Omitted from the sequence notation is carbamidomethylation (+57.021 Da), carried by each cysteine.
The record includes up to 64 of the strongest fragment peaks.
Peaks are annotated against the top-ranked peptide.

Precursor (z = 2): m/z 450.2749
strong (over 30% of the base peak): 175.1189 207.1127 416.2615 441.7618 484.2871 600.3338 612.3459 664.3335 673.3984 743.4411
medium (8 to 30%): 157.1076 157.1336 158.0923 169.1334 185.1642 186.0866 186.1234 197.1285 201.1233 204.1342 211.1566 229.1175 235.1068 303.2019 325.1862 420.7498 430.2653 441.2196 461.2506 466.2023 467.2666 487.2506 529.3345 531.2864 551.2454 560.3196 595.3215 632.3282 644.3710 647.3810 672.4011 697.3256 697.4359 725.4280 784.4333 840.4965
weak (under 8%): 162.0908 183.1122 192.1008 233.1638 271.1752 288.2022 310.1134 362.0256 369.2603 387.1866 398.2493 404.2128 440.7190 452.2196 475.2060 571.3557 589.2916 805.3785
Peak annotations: 484.2871 b4, 175.1189 y1, 441.7618 precursor-NH3^2, 416.2615 y4, 612.3459 b6, 743.4411 y7, 644.3710 y6, 201.1233 int(LD-CO), 158.0923 y1-NH3, 697.4359 a7, 725.4280 b7, 531.2864 y5, 595.3215 b6-NH3, 157.1076 y1-H2O, 229.1175 int(LD), 271.1752 y2-NH3, 369.2603 b3, 398.2493 y4-H2O, 288.2022 y2
Possible peptides: {"RVLDAGIR": 0.99}
Mods: none; Error: +0.4 ppm; Matched intensity: 46%; Bond coverage: 6 of 7; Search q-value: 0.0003; Precursor neutral mass: 898.535 Da; Residues whose order the peaks leave open: A5-G6

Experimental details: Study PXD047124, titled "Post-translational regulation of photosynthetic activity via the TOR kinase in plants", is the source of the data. The sample analysed here came from Nicotiana benthamiana. Conditions of this sample: material: leaf; treatment: biotin labelling; time: 2 h; extract: streptavidin enrichment of biotinylated proteins. The sample was digested using trypsin. Spectra from Q Exactive, fragmentation method HCD.